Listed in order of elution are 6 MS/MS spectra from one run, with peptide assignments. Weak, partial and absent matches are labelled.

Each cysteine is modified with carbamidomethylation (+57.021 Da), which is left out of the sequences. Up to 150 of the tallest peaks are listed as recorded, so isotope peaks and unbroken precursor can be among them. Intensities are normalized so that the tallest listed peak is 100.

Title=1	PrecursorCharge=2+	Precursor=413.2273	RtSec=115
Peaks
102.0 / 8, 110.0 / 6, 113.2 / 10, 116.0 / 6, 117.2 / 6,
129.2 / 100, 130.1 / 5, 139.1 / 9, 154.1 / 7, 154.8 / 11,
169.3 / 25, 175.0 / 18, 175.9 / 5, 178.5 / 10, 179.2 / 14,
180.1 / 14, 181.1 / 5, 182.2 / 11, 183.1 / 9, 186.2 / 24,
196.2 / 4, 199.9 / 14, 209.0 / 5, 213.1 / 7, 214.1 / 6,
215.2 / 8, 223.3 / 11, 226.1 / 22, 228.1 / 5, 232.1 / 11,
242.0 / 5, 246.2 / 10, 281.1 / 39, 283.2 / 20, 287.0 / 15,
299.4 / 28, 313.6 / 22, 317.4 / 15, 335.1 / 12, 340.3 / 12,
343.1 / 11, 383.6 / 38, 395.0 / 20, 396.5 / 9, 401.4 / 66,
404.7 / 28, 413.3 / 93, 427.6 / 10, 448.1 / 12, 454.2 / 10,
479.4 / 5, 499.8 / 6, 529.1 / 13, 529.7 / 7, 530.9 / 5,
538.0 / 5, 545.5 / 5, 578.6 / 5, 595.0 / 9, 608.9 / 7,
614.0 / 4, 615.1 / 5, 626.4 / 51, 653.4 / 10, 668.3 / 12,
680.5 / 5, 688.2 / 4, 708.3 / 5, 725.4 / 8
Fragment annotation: none
What it could be: no reliable match

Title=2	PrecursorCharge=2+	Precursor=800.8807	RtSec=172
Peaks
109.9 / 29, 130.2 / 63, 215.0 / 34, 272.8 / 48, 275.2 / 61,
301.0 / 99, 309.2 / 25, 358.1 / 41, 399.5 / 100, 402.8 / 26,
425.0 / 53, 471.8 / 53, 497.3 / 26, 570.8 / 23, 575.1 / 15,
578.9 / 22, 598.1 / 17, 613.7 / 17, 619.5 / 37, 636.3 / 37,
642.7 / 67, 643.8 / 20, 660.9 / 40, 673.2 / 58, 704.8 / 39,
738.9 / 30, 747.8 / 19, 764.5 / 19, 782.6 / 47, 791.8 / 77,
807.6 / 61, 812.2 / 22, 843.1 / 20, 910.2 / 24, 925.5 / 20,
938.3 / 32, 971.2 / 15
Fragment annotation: none
What it could be: unassigned

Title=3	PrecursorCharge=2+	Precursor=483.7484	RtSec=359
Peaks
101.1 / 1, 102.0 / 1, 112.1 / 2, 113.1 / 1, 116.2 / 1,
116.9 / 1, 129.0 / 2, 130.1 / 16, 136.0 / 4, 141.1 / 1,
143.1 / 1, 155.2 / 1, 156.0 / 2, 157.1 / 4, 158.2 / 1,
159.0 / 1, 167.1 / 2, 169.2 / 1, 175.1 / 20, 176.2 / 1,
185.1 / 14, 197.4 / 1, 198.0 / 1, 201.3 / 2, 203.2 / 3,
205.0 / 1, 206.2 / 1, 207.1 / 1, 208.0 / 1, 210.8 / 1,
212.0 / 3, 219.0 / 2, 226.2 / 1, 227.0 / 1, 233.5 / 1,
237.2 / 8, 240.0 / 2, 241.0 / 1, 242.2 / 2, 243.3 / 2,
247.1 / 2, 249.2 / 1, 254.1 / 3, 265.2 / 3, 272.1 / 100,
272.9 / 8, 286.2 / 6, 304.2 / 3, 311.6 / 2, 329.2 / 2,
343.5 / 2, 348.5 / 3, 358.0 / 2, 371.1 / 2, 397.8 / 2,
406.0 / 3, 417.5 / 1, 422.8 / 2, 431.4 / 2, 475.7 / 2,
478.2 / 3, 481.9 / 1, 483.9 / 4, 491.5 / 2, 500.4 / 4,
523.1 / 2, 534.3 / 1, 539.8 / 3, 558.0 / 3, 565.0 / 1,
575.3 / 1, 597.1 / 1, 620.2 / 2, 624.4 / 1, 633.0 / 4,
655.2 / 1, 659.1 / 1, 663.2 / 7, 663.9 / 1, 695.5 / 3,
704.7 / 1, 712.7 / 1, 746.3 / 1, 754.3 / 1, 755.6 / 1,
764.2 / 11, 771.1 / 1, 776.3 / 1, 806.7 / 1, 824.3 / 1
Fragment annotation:
272.1  y2+ +PR
500.4  y4+ +ID
663.2  y5+ +Y
764.2  y6+ +T
203.2  b2+ +TT
304.2  b3+ +T
695.5  b6+ +YID
157.1  y1-H2O+
254.1  y2-H2O+
185.1  b2-H2O+
286.2  b3-H2O+
175.1  y1+ or a2+
136.0  Imm-Y
What it could be:
* TTTYIDPR: likely

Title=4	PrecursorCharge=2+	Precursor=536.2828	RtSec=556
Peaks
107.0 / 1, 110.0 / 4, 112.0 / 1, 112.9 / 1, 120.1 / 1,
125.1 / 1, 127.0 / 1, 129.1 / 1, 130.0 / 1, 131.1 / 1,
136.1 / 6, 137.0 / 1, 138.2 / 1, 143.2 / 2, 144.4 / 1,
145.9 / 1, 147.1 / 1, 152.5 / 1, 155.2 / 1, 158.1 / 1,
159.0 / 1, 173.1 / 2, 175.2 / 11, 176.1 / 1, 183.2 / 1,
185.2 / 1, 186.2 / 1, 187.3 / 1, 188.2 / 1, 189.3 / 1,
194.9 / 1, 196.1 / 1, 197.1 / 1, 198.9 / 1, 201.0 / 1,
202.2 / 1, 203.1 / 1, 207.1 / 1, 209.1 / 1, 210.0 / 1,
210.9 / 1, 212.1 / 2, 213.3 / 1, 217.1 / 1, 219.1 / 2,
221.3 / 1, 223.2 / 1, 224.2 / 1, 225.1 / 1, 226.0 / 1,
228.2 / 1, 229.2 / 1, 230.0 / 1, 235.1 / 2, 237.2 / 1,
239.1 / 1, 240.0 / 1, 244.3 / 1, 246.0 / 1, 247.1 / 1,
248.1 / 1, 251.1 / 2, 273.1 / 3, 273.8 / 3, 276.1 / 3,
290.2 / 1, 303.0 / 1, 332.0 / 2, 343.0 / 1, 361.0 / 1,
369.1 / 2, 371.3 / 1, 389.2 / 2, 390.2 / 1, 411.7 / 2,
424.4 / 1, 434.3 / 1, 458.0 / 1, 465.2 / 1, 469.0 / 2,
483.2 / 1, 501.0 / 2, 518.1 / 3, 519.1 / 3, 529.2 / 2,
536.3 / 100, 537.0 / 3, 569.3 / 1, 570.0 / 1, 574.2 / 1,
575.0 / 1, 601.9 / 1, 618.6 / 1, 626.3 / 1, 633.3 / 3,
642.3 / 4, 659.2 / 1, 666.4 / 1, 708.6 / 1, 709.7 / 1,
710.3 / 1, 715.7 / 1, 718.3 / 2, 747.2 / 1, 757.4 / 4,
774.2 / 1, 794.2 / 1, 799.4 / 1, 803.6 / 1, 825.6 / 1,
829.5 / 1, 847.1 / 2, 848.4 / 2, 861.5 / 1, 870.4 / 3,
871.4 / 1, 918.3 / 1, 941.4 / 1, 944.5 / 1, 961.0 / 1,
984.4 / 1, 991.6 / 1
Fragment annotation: none
What it could be: unknown

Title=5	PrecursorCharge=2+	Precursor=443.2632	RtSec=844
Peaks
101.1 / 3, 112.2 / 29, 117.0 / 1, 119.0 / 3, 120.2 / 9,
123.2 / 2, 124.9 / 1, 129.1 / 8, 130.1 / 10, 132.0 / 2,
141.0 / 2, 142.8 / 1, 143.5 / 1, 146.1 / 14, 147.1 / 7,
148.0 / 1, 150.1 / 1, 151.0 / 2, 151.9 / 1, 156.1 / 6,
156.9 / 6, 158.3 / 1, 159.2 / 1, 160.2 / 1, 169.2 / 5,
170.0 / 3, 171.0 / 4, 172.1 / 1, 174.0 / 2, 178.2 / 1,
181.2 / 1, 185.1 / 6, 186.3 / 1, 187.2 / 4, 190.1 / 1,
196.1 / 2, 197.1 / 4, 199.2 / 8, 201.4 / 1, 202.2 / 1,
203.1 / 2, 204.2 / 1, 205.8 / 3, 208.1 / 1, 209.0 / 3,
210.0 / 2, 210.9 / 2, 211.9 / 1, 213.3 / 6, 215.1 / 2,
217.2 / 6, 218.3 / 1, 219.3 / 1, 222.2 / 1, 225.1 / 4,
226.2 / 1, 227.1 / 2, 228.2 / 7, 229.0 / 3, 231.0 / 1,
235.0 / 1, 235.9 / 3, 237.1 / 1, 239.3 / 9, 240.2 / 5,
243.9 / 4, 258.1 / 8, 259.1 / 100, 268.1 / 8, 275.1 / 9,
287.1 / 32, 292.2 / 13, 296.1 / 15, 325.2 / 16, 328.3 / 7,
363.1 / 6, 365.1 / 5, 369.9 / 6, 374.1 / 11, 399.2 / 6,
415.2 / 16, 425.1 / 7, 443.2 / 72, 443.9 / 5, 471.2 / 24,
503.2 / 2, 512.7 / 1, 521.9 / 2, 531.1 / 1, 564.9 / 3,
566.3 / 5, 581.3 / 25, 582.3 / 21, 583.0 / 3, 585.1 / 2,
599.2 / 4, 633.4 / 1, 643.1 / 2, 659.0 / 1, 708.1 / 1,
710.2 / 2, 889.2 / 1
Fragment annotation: none
What it could be: unidentified

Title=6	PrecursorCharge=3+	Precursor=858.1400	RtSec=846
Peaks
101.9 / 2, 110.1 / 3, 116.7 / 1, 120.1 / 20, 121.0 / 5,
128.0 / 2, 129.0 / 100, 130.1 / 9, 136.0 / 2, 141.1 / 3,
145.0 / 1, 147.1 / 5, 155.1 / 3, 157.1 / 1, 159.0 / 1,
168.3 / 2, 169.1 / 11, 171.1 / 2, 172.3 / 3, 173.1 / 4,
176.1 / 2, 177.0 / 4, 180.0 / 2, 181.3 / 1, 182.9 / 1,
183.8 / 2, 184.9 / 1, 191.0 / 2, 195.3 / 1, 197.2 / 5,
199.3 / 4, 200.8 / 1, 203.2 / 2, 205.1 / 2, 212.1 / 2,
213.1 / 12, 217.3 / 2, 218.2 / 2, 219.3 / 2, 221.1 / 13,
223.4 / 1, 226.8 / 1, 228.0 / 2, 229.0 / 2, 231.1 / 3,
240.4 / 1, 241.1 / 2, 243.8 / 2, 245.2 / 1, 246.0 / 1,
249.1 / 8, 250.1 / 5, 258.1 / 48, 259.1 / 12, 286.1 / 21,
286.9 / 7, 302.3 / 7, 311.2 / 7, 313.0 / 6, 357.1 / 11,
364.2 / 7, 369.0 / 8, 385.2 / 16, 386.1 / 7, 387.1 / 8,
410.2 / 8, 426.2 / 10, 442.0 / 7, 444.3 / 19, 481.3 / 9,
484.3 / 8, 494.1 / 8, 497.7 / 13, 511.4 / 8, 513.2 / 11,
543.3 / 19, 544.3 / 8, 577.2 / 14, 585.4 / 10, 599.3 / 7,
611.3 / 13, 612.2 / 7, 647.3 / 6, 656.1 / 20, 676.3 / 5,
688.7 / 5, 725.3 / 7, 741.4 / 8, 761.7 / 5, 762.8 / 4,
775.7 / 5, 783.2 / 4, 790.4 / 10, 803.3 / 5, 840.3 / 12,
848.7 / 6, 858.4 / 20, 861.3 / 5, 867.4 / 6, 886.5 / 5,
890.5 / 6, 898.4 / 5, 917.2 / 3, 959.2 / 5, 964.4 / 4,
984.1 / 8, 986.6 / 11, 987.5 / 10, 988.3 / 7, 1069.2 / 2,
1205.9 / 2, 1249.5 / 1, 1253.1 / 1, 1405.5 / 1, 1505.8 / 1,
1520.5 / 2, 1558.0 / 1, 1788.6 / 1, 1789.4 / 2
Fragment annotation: none
What it could be: no reliable match

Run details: Proteolysis: trypsin. Source instrument: Orbitrap Fusion Lumos. Fragments were measured at unit resolution, so match them within 0.5 m/z.